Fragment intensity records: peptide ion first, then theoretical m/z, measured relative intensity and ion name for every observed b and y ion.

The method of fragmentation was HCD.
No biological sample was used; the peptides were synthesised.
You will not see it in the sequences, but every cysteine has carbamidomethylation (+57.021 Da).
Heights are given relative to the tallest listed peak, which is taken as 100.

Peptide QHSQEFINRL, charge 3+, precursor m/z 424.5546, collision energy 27
132.102 = 14.10 "y1"
241.111 = 2.49 "b4 2+"
258.169 = 6.61 "y4 2+"
266.125 = 5.16 "b2"
288.203 = 2.92 "y2"
305.633 = 6.19 "b5 2+"
331.703 = 5.08 "y5 2+"
353.157 = 3.31 "b3"
379.167 = 2.04 "b6 2+"
402.246 = 86.04 "y3"
481.215 = 11.27 "b4"
515.330 = 100.00 "y4"
610.258 = 32.93 "b5"
662.398 = 34.16 "y5"
757.326 = 15.01 "b6"
791.441 = 5.14 "y6"

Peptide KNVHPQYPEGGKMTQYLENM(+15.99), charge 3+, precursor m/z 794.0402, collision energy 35
166.053 = 100.00 "y1"
280.096 = 64.26 "y2"
342.214 = 10.69 "b3"
352.696 = 13.46 "b6 2+"
409.139 = 7.20 "y3"
479.272 = 96.34 "b4"
522.223 = 4.91 "y4"
547.275 = 2.81 "b9 2+"
576.325 = 5.56 "b5"
587.268 = 2.86 "y9 2+"
668.344 = 4.53 "b12 2+"
704.384 = 17.37 "b6"
733.864 = 6.65 "b13 2+"
784.388 = 4.00 "b14 2+"
848.417 = 8.99 "b15 2+"
867.447 = 30.25 "b7"
929.949 = 5.62 "b16 2+"
986.491 = 4.82 "b17 2+"
1051.012 = 2.97 "b18 2+"
1093.542 = 3.74 "b9"
1150.564 = 2.93 "b10"
1207.585 = 4.10 "b11"

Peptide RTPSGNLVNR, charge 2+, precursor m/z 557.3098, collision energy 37
175.119 = 100.00 "y1"
258.156 = 9.75 "b2"
289.162 = 7.36 "y2"
363.698 = 4.92 "b7 2+"
428.735 = 9.42 "y8 2+"
499.262 = 7.12 "b5"
613.305 = 41.67 "b6"
615.357 = 5.07 "y5"
672.379 = 15.56 "y6"
726.389 = 41.92 "b7"
759.411 = 21.35 "y7"
825.458 = 21.26 "b8"
856.464 = 96.97 "y8"
939.501 = 37.84 "b9"
957.511 = 44.90 "y9"

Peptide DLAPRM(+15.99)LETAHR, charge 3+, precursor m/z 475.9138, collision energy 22
156.593 = 0.18 "y2 2+"
175.119 = 1.82 "y1"
192.111 = 0.24 "y3 2+"
229.118 = 45.65 "b2"
242.635 = 2.26 "y4 2+"
300.155 = 14.07 "b3"
307.156 = 0.48 "y5 2+"
312.178 = 1.53 "y2"
350.676 = 0.87 "b6 2+"
363.698 = 0.22 "y6 2+"
383.215 = 2.71 "y3"
397.208 = 0.26 "b4"
407.218 = 1.12 "b7 2+"
437.216 = 0.24 "y7 2+"
471.739 = 3.39 "b8 2+"
484.263 = 12.96 "y4"
515.267 = 1.50 "y8 2+"
522.263 = 1.33 "b9 2+"
557.782 = 0.14 "b10 2+"
563.793 = 99.80 "y9 2+"
599.311 = 100.00 "y10 2+"
613.305 = 3.05 "y5"
626.311 = 0.51 "b11 2+"
655.854 = 0.62 "y11 2+"
700.345 = 0.62 "b6"
726.389 = 0.35 "y6"
813.429 = 0.54 "b7"
942.471 = 0.67 "b8"

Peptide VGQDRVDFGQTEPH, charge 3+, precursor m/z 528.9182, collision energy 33
156.077 = 23.94 "y1"
157.097 = 11.13 "b2"
242.114 = 1.15 "y4 2+"
253.130 = 100.00 "y2"
278.646 = 0.89 "b5 2+"
285.156 = 1.80 "b3"
306.143 = 0.76 "y5 2+"
382.172 = 4.60 "y3"
385.693 = 4.68 "b7 2+"
400.183 = 0.92 "b4"
408.188 = 0.85 "y7 2+"
459.227 = 0.58 "b8 2+"
483.220 = 13.11 "y4"
487.738 = 0.86 "b9 2+"
515.235 = 0.73 "y9 2+"
551.767 = 1.32 "b10 2+"
556.284 = 3.83 "b5"
593.286 = 5.75 "y10 2+"
611.278 = 2.94 "y5"
650.799 = 9.41 "y11 2+"
655.352 = 1.91 "b6"
668.300 = 11.21 "y6"
714.829 = 13.13 "y12 2+"
715.339 = 8.27 "b13 2+"
743.339 = 66.02 "y13 2+"
770.379 = 17.97 "b7"
815.368 = 4.67 "y7"
917.448 = 3.58 "b8"
930.395 = 1.93 "y8"
974.469 = 6.25 "b9"
1029.464 = 1.02 "y9"
1102.528 = 1.56 "b10"